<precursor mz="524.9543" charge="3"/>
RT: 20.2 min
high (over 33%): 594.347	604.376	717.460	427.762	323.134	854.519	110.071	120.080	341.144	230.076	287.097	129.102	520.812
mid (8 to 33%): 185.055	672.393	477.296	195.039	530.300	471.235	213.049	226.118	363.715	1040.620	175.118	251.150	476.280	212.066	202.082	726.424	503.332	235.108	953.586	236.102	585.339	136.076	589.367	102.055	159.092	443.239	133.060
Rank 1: DNGVFSVHITSLRK (secure, 99%)
Theoretical neutral mass: 1571.8420 Da; Bonds covered: 9 of 13; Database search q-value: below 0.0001; Order not shown by the fragments: D1-N2, S11-K14
Assignments:
503.332,y4+
604.376,y5+
717.460,y6+
854.519,y7+
427.762,y7++
953.586,y8+
477.296,y8++
1040.620,y9+
520.812,y9++
594.347,y10++
672.393,y12++
230.076,b2+
287.097,b3+
129.102,y1-H2O+
585.339,y10-H2O++
212.066,b2-H2O+
213.049,b2-NH3+
202.082,a2+
235.108,internal-FS
251.150,internal-HI
471.235,internal-FSVH
110.071,immonium H
120.080,immonium F

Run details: The protease used was trypsin. Instrument = Orbitrap Exploris 480.